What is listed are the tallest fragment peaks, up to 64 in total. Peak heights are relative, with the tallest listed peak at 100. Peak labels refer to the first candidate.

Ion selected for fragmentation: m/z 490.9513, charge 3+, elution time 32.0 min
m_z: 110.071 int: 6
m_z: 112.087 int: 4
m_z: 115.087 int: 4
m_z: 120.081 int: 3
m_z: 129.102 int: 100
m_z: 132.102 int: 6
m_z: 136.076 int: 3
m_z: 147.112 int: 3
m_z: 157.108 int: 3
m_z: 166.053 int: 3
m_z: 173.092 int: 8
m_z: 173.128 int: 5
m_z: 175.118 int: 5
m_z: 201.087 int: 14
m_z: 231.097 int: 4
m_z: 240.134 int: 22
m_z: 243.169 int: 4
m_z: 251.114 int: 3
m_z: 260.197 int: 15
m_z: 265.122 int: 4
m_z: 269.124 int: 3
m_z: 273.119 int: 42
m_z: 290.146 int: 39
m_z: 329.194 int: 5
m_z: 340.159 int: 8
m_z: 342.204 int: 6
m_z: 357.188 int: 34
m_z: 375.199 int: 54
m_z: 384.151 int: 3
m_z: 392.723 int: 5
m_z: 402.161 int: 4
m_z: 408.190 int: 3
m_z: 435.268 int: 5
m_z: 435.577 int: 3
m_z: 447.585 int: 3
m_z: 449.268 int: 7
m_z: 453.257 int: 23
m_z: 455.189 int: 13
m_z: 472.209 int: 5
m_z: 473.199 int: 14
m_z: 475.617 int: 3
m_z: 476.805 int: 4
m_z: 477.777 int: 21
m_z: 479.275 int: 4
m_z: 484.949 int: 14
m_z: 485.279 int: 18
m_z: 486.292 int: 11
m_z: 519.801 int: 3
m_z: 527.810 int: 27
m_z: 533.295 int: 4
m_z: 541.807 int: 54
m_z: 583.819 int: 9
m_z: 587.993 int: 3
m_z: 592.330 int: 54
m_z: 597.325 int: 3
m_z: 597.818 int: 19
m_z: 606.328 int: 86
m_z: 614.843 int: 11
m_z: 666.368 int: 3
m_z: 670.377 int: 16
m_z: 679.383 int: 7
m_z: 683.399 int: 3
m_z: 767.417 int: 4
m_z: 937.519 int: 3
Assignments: y1 (132.102) | y2 (260.197) | b2 2+ (157.108) | b5 (683.399) | b5 2+ (342.204) | b6 2+ (392.723) | b7 2+ (449.268) | b8 2+ (477.777) | b9 2+ (541.807) | b10 2+ (606.328) | b11 2+ (670.377) | y2-NH3 (243.169) | b5-NH3 (666.368) | b6-NH3 (767.417) | b8-NH3 (937.519) | b9-NH3 2+ (533.295) | b10-H2O 2+ (597.325) | b10-NH3 2+ (597.818) | p-H2O 3+ (484.949) | p-NH3 3+ (485.279) | immonium R-NH3 (112.087)
Putative IDs:
  RRQLETLGQEKL (0.99)
Mods: none
Calculated monoisotopic mass: 1469.8314 Da
Matched intensity: 34%
Cleavages seen: 8 of 11
Source protein: Keratin, type II cytoskeletal 8 (KRT8, P05787)
Location: 148-159
Taxon: Homo sapiens
Precursor neutral mass: 1469.832 Da

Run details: The study's record names Escherichia coli and Homo sapiens. Sample conditions: strain: A549; material: cells. Peptides analyzed as is, no protease digest. Fragment spectra were generated by HCD and measured on Orbitrap Exploris 480.